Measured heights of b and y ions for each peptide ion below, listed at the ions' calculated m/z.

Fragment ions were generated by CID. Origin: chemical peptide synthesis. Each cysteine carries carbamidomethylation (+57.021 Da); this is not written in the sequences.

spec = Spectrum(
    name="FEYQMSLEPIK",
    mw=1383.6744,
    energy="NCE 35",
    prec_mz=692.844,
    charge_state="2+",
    data=[
    (260.197, 21, "y2"),
    (277.118, 383, "b2"),
    (343.708, 43, "y6++"),
    (357.250, 649, "y3"),
    (440.182, 149, "b3"),
    (473.257, 32, "y8++"),
    (486.292, 606, "y4"),
    (554.789, 532, "y9++"),
    (568.240, 170, "b4"),
    (599.376, 245, "y5"),
    (686.408, 553, "y6"),
    (699.281, 43, "b5"),
    (786.313, 85, "b6"),
    (817.449, 755, "y7"),
    (899.397, 266, "b7"),
    (945.507, 415, "y8"),
    (1028.439, 511, "b8"),
    (1108.571, 1000, "y9"),
    (1125.492, 21, "b9"),
    (1237.613, 53, "y10"),
    (1238.576, 223, "b10")
]
)

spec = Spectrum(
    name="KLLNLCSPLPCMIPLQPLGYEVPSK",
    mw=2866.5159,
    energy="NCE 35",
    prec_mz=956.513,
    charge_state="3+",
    data=[
    (331.198, 104, "y3"),
    (355.270, 10, "b3"),
    (390.200, 21, "y7++"),
    (430.266, 52, "y4"),
    (469.313, 10, "b4"),
    (495.269, 21, "y9++"),
    (520.302, 10, "b9++"),
    (559.309, 52, "y5"),
    (582.397, 42, "b5"),
    (615.840, 21, "y11++"),
    (648.844, 21, "b11++"),
    (664.366, 729, "y12++"),
    (714.364, 177, "b12++"),
    (720.909, 31, "y13++"),
    (722.372, 42, "y6"),
    (742.428, 62, "b6"),
    (770.906, 479, "b13++"),
    (779.393, 73, "y7"),
    (786.429, 31, "y14++"),
    (819.432, 42, "b14++"),
    (829.460, 73, "b7"),
    (866.444, 94, "y15++"),
    (875.974, 42, "b15++"),
    (892.477, 52, "y8"),
    (914.970, 146, "y16++"),
    (926.513, 73, "b8"),
    (940.004, 271, "b16++"),
    (971.512, 31, "y17++"),
    (988.530, 21, "b17++"),
    (989.530, 604, "y9"),
    (1020.039, 21, "y18++"),
    (1039.597, 292, "b9"),
    (1045.072, 42, "b18++"),
    (1063.555, 52, "y19++"),
    (1073.583, 21, "b19++"),
    (1117.589, 115, "y10"),
    (1136.650, 21, "b10"),
    (1143.570, 21, "y20++"),
    (1155.115, 31, "b20++"),
    (1200.112, 21, "y21++"),
    (1219.636, 73, "b21++"),
    (1230.673, 31, "y11"),
    (1269.170, 333, "b22++"),
    (1296.680, 21, "b11"),
    (1313.676, 21, "y23++"),
    (1327.726, 1000, "y12"),
    (1427.721, 42, "b12"),
    (1440.810, 31, "y13"),
    (1540.805, 240, "b13")
]
)

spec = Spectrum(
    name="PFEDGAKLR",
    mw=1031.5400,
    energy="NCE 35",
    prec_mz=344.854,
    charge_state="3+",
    data=[
    (175.119, 30, "y1"),
    (208.653, 30, "y3++"),
    (244.171, 20, "y4++"),
    (245.128, 80, "b2"),
    (272.682, 890, "y5++"),
    (288.203, 130, "y2"),
    (330.195, 130, "y6++"),
    (374.171, 40, "b3"),
    (394.717, 220, "y7++"),
    (416.298, 100, "y3"),
    (468.251, 1000, "y8++"),
    (487.335, 40, "y4"),
    (489.198, 230, "b4"),
    (544.357, 30, "y5"),
    (546.219, 20, "b5"),
    (659.383, 40, "y6")
]
)

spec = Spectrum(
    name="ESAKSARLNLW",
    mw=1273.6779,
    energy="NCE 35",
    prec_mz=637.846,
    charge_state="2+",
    data=[
    (205.097, 62, "y1"),
    (318.181, 125, "y2"),
    (479.259, 94, "b9++"),
    (494.290, 219, "y8++"),
    (503.246, 62, "b5"),
    (529.809, 156, "y9++"),
    (535.801, 344, "b10++"),
    (545.308, 62, "y4"),
    (573.325, 219, "y10++"),
    (574.283, 125, "b6"),
    (701.409, 125, "y5"),
    (730.384, 62, "b7"),
    (772.446, 312, "y6"),
    (843.468, 94, "b8"),
    (859.478, 1000, "y7"),
    (957.511, 94, "b9"),
    (987.573, 94, "y8"),
    (1070.595, 94, "b10")
]
)

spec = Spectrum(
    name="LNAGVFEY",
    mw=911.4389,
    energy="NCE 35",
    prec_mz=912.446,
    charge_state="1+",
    data=[
    (311.124, 106, "y2"),
    (356.193, 30, "b4"),
    (455.261, 424, "b5"),
    (458.192, 197, "y3"),
    (557.261, 303, "y4"),
    (602.330, 333, "b6"),
    (614.282, 106, "y5"),
    (685.319, 576, "y6"),
    (731.372, 1000, "b7"),
    (799.362, 61, "y7")
]
)

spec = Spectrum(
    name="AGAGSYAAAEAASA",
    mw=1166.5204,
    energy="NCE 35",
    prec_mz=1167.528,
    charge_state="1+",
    data=[
    (507.220, 40, "b6"),
    (578.257, 80, "b7"),
    (590.278, 30, "y7"),
    (649.294, 120, "b8"),
    (661.315, 20, "y8"),
    (720.331, 90, "b9"),
    (824.378, 50, "y9"),
    (849.374, 320, "b10"),
    (911.411, 220, "y10"),
    (920.411, 530, "b11"),
    (991.448, 1000, "b12"),
    (1039.469, 40, "y12"),
    (1078.480, 740, "b13"),
    (1096.491, 40, "y13")
]
)

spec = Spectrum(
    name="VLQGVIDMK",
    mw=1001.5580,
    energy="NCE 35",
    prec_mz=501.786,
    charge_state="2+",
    data=[
    (213.160, 340, "b2"),
    (278.153, 260, "y2"),
    (341.218, 280, "b3"),
    (393.180, 200, "y3"),
    (395.710, 490, "y7++"),
    (398.240, 40, "b4"),
    (452.252, 140, "y8++"),
    (506.264, 80, "y4"),
    (605.333, 70, "y5"),
    (610.392, 100, "b6"),
    (662.354, 870, "y6"),
    (725.419, 200, "b7"),
    (790.413, 1000, "y7"),
    (856.460, 40, "b8"),
    (903.497, 50, "y8")
]
)

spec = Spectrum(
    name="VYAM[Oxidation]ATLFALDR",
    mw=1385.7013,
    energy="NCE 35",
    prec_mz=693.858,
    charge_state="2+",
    data=[
    (263.139, 200, "b2"),
    (290.146, 210, "y2"),
    (334.176, 140, "b3"),
    (367.713, 10, "y6++"),
    (403.230, 250, "y3"),
    (418.237, 20, "y7++"),
    (453.756, 30, "y8++"),
    (474.267, 580, "y4"),
    (481.212, 190, "b4"),
    (527.273, 120, "y9++"),
    (552.249, 260, "b5"),
    (562.792, 580, "y10++"),
    (621.336, 1000, "y5"),
    (644.324, 360, "y11++"),
    (653.296, 200, "b6"),
    (734.420, 530, "y6"),
    (766.380, 290, "b7"),
    (835.467, 720, "y7"),
    (906.504, 670, "y8"),
    (913.449, 240, "b8"),
    (984.486, 160, "b9"),
    (1053.540, 380, "y9"),
    (1097.570, 140, "b10"),
    (1124.577, 670, "y10"),
    (1212.597, 110, "b11"),
    (1287.640, 20, "y11")
]
)

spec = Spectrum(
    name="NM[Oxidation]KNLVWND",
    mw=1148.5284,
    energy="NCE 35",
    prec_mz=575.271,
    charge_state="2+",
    data=[
    (248.088, 160, "y2"),
    (262.086, 150, "b2"),
    (390.181, 30, "b3"),
    (434.167, 810, "y3"),
    (444.732, 70, "y7++"),
    (451.731, 70, "b7++"),
    (504.223, 40, "b4"),
    (508.753, 370, "b8++"),
    (518.250, 150, "y8++"),
    (533.235, 200, "y4"),
    (617.308, 220, "b5"),
    (646.320, 50, "y5"),
    (716.376, 1000, "b6"),
    (760.362, 60, "y6"),
    (888.457, 250, "y7"),
    (902.455, 340, "b7"),
    (1035.493, 10, "y8")
]
)

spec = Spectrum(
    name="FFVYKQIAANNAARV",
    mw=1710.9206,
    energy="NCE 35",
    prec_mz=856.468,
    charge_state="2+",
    data=[
    (274.187, 30, "y2"),
    (295.144, 170, "b2"),
    (345.224, 40, "y3"),
    (394.213, 160, "b3"),
    (416.262, 50, "y4"),
    (514.286, 10, "y10++"),
    (530.305, 100, "y5"),
    (557.276, 60, "b4"),
    (578.333, 150, "y11++"),
    (644.347, 210, "y6"),
    (659.865, 130, "y12++"),
    (685.371, 60, "b5"),
    (709.399, 190, "y13++"),
    (715.385, 400, "y7"),
    (782.933, 40, "y14++"),
    (786.422, 740, "y8"),
    (797.928, 480, "b14++"),
    (813.429, 240, "b6"),
    (899.506, 600, "y9"),
    (926.513, 230, "b7"),
    (997.551, 170, "b8"),
    (1027.564, 1000, "y10"),
    (1068.588, 80, "b9"),
    (1155.659, 270, "y11"),
    (1182.631, 30, "b10"),
    (1296.674, 10, "b11"),
    (1318.723, 140, "y12"),
    (1367.711, 20, "b12"),
    (1417.791, 30, "y13"),
    (1438.748, 20, "b13")
]
)

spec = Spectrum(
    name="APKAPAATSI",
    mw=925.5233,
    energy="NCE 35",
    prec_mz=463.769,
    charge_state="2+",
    data=[
    (169.097, 47, "b2"),
    (219.134, 588, "y2"),
    (297.192, 129, "b3"),
    (320.182, 224, "y3"),
    (354.706, 165, "b8++"),
    (368.229, 165, "b4"),
    (391.219, 35, "y4"),
    (398.222, 670, "b9++"),
    (428.250, 353, "y9++"),
    (536.319, 129, "b6"),
    (559.309, 153, "y6"),
    (607.356, 447, "b7"),
    (630.346, 177, "y7"),
    (708.404, 1000, "b8"),
    (758.441, 141, "y8"),
    (795.436, 224, "b9"),
    (855.493, 12, "y9")
]
)

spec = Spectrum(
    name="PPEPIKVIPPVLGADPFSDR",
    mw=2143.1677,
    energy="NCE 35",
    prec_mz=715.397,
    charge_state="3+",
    data=[
    (311.153, 20, "y5++"),
    (324.155, 30, "b3"),
    (437.773, 40, "b8++"),
    (486.300, 60, "b9++"),
    (489.238, 50, "y9++"),
    (524.246, 10, "y4"),
    (534.292, 70, "b5"),
    (584.360, 350, "b11++"),
    (587.299, 20, "y11++"),
    (621.299, 480, "y5"),
    (635.825, 1000, "y12++"),
    (640.902, 610, "b12++"),
    (662.387, 50, "b6"),
    (669.413, 140, "b13++"),
    (692.367, 40, "y13++"),
    (704.932, 140, "b14++"),
    (736.326, 90, "y6"),
    (761.456, 10, "b7"),
    (762.445, 520, "b15++"),
    (807.363, 90, "y7"),
    (864.385, 390, "y8"),
    (874.540, 390, "b8"),
    (911.017, 30, "y17++"),
    (977.469, 200, "y9"),
    (985.535, 40, "b19++"),
    (1024.065, 20, "y19++"),
    (1076.537, 30, "y10"),
    (1167.714, 50, "b11"),
    (1173.590, 70, "y11"),
    (1270.643, 40, "y12")
]
)